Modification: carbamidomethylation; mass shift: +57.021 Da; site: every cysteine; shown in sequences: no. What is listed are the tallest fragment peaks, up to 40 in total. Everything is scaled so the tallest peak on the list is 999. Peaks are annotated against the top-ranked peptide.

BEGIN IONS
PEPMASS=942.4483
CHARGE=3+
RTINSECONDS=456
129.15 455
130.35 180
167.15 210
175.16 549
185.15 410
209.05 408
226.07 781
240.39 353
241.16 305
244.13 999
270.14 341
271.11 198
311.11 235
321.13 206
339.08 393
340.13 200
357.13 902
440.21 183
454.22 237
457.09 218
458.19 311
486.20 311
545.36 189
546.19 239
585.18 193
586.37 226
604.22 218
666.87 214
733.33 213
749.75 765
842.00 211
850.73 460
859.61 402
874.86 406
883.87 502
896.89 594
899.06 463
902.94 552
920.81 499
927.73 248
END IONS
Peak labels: y5+ 604.22; y6+ +E 733.33; b2+ +DK 244.13; b3+ +L 357.13; b4+ +P 454.22; b24+++ 850.73; y1-H2O+ 129.15; y5-H2O+ 586.37; b2-H2O+ 226.07
Possible sequences:
#1 DKLPSTAEVKEDSAYGSQSVEQEAEK 90%
Chemical formula: C118H189N31O49
Mass error: -0.7 ppm
Share of listed intensity explained: 30%
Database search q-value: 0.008

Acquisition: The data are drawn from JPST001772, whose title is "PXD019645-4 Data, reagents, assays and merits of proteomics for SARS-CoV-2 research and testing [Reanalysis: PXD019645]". Proteins were proteolysed with trypsin. For these measurements the instrument was Orbitrap Fusion Lumos. Low-resolution MS/MS; allow 0.5 m/z on fragment masses.